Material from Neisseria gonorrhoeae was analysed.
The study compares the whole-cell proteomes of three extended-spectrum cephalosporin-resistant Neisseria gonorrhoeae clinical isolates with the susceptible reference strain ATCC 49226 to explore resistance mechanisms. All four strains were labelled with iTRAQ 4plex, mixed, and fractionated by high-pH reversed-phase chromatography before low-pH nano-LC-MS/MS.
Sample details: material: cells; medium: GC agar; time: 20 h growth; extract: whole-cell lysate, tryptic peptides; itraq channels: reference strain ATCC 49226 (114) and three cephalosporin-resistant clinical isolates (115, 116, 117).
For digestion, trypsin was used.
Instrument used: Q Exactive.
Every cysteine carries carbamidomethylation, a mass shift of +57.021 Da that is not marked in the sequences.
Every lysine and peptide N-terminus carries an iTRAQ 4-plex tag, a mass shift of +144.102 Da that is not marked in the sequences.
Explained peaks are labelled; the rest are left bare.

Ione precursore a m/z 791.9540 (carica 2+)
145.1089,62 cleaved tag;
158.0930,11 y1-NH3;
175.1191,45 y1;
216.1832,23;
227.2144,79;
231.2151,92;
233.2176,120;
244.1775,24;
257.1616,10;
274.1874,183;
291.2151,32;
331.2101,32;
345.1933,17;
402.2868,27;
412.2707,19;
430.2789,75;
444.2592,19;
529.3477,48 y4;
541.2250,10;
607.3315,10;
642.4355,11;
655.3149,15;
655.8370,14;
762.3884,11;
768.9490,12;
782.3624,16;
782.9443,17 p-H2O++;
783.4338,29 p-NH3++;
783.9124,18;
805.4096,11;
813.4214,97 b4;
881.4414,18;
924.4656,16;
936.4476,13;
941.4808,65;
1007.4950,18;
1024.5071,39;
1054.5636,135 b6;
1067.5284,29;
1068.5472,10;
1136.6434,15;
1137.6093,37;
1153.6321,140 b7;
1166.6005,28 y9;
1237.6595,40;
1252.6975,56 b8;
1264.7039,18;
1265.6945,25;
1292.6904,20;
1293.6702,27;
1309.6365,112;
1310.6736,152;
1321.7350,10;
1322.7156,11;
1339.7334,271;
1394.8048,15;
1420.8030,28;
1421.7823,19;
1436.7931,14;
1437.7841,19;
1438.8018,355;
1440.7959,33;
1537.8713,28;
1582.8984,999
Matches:
1. KQDMLQVVRR with a sodium ion in place of a proton (+21.982 Da); the site is not settled	90%